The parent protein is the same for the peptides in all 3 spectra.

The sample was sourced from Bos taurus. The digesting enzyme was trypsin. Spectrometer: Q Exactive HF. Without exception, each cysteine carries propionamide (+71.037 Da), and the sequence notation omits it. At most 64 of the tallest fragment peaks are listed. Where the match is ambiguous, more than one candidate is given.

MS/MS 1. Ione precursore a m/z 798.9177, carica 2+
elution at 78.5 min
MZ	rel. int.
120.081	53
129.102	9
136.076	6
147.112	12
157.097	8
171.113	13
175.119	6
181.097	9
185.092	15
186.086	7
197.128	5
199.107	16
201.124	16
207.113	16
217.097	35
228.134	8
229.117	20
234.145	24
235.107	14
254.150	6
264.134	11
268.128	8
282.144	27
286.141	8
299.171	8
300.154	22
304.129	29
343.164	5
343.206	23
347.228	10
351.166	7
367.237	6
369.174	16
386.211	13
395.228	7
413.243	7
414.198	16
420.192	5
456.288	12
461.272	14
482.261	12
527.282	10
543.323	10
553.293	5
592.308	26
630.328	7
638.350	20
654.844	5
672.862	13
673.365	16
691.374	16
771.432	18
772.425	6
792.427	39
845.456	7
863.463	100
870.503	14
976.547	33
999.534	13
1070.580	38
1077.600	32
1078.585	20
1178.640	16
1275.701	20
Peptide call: FSSPTTIATVMNLSK (0.99)
Peak assignments: F immonium at 120.081, y1-H2O at 129.102, y1 at 147.112, int(SP-CO) at 157.097, int(PT-CO) at 171.113, int(PT-H2O) at 181.097, int(SP) at 185.092, int(PT) at 199.107, int(TV) at 201.124, a2 at 207.113, b2-H2O at 217.097, int(NL) at 228.134, y2 at 234.145, b2 at 235.107, int(SPT-H2O) at 268.128, int(PTT-H2O) at 282.144, int(SPT) at 286.141, int(PTT) at 300.154, b3-H2O at 304.129, y3 at 347.228, y4 at 461.272, y5 at 592.308, y12²⁺ at 638.350, y13-H2O²⁺ at 672.862, y6-H2O at 673.365, y6 at 691.374, y7 at 792.427, y8-H2O at 845.456, y8 at 863.463, y9 at 976.547, y10 at 1077.600, y11 at 1178.640, y12 at 1275.701

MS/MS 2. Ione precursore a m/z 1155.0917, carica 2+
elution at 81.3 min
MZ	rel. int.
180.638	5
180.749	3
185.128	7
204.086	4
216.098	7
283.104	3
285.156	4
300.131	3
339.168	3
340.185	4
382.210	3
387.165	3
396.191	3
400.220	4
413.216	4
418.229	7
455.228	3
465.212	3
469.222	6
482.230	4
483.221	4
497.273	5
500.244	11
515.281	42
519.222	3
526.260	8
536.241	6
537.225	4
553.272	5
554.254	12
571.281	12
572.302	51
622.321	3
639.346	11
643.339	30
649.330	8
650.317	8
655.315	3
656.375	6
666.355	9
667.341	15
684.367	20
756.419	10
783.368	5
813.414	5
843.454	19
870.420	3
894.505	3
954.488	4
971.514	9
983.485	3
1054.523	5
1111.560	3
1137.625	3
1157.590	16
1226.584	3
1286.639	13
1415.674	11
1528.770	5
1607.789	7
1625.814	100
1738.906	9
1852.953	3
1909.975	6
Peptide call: LASQGNLPLEEWQSLAGPPSSK (0.99)
Peak assignments: b2 at 185.128, int(SQ) at 216.098, int(GNL) at 285.156, int(QGN) at 300.131, int(GPPS) at 339.168, int(PLE) at 340.185, b4-H2O at 382.210, int(SQGN) at 387.165, b4 at 400.220, int(QGNL) at 413.216, y4 at 418.229, y5-H2O at 497.273, y5 at 515.281, b6-H2O at 553.272, b6-NH3 at 554.254, b6 at 571.281, y6 at 572.302, y7 at 643.339, a7 at 656.375, b7-H2O at 666.355, b7-NH3 at 667.341, b7 at 684.367, y8 at 756.419, int(PLEEWQ) at 783.368, y15²⁺ at 813.414, y9 at 843.454, b9 at 894.505, y10-NH3 at 954.488, y10 at 971.514, y20-NH3²⁺ at 1054.523, y11 at 1157.590, y12 at 1286.639, y13 at 1415.674, y14 at 1528.770, y15-H2O at 1607.789, y15 at 1625.814, y16 at 1738.906, y17 at 1852.953, y18 at 1909.975

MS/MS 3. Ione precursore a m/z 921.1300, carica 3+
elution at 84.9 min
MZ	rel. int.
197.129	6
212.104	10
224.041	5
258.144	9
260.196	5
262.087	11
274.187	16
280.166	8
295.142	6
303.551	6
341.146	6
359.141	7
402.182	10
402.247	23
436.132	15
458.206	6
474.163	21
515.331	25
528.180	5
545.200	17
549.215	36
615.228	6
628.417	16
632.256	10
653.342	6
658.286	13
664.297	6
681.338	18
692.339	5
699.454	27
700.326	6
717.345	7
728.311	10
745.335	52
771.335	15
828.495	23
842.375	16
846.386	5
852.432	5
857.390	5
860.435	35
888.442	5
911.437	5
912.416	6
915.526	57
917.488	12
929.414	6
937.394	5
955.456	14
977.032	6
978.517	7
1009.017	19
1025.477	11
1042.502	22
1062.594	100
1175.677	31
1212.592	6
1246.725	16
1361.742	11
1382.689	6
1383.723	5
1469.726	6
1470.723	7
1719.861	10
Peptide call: ICNM[Oxidation]PVPSLPNM[Oxidation]DAIFSEALLQVR (0.99)
Peak assignments: int(PV) at 197.129, int(PN) at 212.104, int(NM[Oxidation]) at 262.087, y2 at 274.187, int(NM[Oxidation]P) at 359.141, b3 at 402.182, y3 at 402.247, int(CNM[Oxidation]) at 436.132, int(NM[Oxidation]PV) at 458.206, int(PNM[Oxidation]D) at 474.163, y4 at 515.331, int(PNM[Oxidation]DA) at 545.200, b4 at 549.215, y5 at 628.417, int(PNM[Oxidation]DAI) at 658.286, b6-CH4SO at 681.338, y6 at 699.454, a6 at 717.345, b6-NH3 at 728.311, b6 at 745.335, y7 at 828.495, b7 at 842.375, y15²⁺ at 860.435, y8 at 915.526, b8 at 929.414, y18²⁺ at 1009.017, b9-NH3 at 1025.477, b9 at 1042.502, y9 at 1062.594, y10 at 1175.677, y11 at 1246.725, y12 at 1361.742, y15 at 1719.861

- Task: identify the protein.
  Peroxisomal bifunctional enzyme (EHHADH, A0AAA9SND8).

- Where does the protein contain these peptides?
  ICNMPVPSLPNMDAIFSEALLQVR (198-221), FSSPTTIATVMNLSK (450-464), LASQGNLPLEEWQSLAGPPSSK (701-722).

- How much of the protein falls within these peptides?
  61 out of 723 residues (8%).